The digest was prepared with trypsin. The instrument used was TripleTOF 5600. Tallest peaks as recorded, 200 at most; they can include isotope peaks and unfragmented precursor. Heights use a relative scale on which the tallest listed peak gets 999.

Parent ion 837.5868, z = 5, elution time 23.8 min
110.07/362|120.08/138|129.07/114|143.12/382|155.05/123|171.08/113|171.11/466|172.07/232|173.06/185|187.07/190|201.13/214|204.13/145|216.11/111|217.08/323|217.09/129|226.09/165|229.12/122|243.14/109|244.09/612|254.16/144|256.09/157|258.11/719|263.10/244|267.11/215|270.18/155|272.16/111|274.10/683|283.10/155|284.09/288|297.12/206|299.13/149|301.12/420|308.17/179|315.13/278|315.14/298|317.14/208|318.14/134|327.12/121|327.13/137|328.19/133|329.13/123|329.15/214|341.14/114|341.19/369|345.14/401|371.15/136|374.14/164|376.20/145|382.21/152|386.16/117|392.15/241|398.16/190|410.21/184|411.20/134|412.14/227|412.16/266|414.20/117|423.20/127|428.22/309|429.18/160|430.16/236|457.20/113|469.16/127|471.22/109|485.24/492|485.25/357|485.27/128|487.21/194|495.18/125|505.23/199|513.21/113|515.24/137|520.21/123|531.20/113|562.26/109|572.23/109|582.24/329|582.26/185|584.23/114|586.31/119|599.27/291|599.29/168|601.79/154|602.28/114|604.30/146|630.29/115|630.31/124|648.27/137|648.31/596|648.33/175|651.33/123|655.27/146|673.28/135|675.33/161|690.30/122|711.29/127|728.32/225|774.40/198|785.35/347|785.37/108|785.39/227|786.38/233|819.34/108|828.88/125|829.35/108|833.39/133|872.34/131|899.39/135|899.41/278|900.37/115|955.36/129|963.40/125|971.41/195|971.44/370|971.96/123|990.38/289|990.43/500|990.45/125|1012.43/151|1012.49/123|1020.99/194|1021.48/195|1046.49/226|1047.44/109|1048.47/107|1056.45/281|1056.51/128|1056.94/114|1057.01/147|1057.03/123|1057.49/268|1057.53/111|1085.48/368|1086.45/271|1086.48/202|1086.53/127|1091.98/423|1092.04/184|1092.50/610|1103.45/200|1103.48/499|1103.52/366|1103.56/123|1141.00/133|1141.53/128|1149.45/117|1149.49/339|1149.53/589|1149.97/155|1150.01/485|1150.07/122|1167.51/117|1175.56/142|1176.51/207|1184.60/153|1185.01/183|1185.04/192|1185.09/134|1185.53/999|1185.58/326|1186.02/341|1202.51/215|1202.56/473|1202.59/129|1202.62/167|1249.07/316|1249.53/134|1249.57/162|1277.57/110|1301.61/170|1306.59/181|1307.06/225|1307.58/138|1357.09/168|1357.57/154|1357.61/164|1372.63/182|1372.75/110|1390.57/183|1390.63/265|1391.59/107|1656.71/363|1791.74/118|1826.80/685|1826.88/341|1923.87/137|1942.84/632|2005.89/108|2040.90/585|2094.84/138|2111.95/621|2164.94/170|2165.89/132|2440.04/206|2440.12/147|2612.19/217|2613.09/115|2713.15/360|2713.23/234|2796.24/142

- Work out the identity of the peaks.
  204.13: y2 +GK
341.19: y3 +H
428.22: y4 +S
485.24: y5 +G
648.31: y6 +Y
785.35: y7 +H
899.41: y8 +N
1046.49: y9 +F
1175.56: y10 +E
1390.63: y12 +NT
1656.71: y14 +HE
828.88: y14²⁺
1826.80: y16 +GL
971.44: y17²⁺ +D
2040.90: y18 +V
1020.99: y18²⁺
2111.95: y19 +A
1056.45: y19²⁺
1091.98: y20²⁺ +A
1149.53: y21²⁺ +D
1185.04: y22²⁺ +A
2440.04: y23 +A
1249.07: y24²⁺ +G
2612.19: y25 +D
1306.59: y25²⁺
2713.23: y26 +T
1357.09: y26²⁺
172.07: b2 +GN
301.12: b3 +E
429.18: b4 +Q
599.27: b6 +GL
728.32: b7 +E
990.43: b9 +FD
1103.52: b10 +L
1202.56: b11 +V
1301.61: b12 +V
1372.63: b13 +A
410.21: y4-H2O
411.20: y4-NH3
630.29: y6-H2O
515.24: y9-NH3²⁺
1923.87: y17-H2O
1012.43: y18-NH3²⁺
1047.44: y19-H2O²⁺
2164.94: y20-H2O
2165.89: y20-NH3
1141.00: y21-NH3²⁺
1176.51: y22-NH3²⁺
155.05: b2-NH3
283.10: b3-H2O
284.09: b3-NH3
412.14: b4-NH3
469.16: b5-NH3
582.26: b6-NH3
711.29: b7-NH3
1085.48: b10-H2O
1086.45: b10-NH3
1184.60: b11-H2O
1185.53: b11-NH3
129.07: internal GA
143.12: internal GL-CO
171.11: internal GL
173.06: internal DG
187.07: internal AD
201.13: internal VT
217.08: internal TD
226.09: internal NE-H2O
229.12: internal DL
243.14: internal LE
244.09: internal NE
256.09: internal TDG-H2O
258.11: internal EQ
263.10: internal FD
267.11: internal HE
270.18: internal VVA
272.16: internal AVT
274.10: internal TDG
297.12: internal EQG-H2O
308.17: internal GLH
315.13: internal EQG
327.13: internal ENT-H2O
328.19: internal DLV
345.14: internal ENT
374.14: internal EFD-H2O
392.15: internal EFD
423.20: internal DGLH
505.23: internal LEFD
110.07: H immonium
971.96: y17²⁺ iso1
1021.48: y18²⁺ iso1
1056.94: y19²⁺ iso1
1086.48: b10-H2O iso1
1092.50: y20²⁺ iso1
1249.57: y24²⁺ iso1
1357.61: y26²⁺ iso1

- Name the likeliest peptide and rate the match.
  1. GNEQGLEFDLVVAVTDGAADAAVDGLHENTEFNHYGSHGK	99%

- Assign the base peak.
  The peak at m/z 1185.53 is the ion b11-NH3, which here means the first 11 residues (GNEQGLEFDLV), charge 1+ after loss of ammonia.

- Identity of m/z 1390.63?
  m/z 1390.63 corresponds to y12, i.e. the last 12 residues (NTEFNHYGSHGK), charge 1+.